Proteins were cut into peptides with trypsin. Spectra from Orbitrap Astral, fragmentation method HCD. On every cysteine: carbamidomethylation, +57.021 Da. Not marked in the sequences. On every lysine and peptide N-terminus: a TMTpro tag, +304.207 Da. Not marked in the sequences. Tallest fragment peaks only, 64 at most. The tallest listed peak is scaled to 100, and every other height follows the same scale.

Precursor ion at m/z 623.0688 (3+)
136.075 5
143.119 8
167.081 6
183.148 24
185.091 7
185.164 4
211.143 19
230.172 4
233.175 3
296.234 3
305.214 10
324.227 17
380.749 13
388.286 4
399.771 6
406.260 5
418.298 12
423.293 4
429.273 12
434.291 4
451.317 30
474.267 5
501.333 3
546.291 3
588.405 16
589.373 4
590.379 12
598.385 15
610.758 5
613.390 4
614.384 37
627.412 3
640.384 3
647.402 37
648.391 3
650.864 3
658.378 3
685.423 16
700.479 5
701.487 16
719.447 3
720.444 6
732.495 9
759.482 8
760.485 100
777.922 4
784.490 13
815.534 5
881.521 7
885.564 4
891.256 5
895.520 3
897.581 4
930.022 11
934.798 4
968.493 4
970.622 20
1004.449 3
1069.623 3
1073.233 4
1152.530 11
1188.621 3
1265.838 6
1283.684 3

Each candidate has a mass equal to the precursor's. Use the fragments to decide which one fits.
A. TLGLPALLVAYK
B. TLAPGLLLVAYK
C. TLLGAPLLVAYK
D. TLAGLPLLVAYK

(D)

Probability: 0.99
Assigned peaks: 451.32 is y1, 614.38 is y2, 685.42 is y3, 784.49 is y4, 897.58 is y5, 406.26 is b1, 590.38 is b3, 647.40 is b4, 760.49 is b5, 970.62 is b7, 434.29 is y1-NH3, 501.33 is b2-H2O, 732.50 is a5, 183.15 is int(LP-CO), 211.14 is int(LP), 324.23 is int(LPL), 423.29 is int(PLLV), 136.08 is immonium Y, 305.21 is intact tag
Apparently also in the isolation window: IIGIPSPSSLFK [z=3] - 588.41 is b3, 598.39 is y2, 701.49 is b4, 885.56 is b6, 1069.62 is y7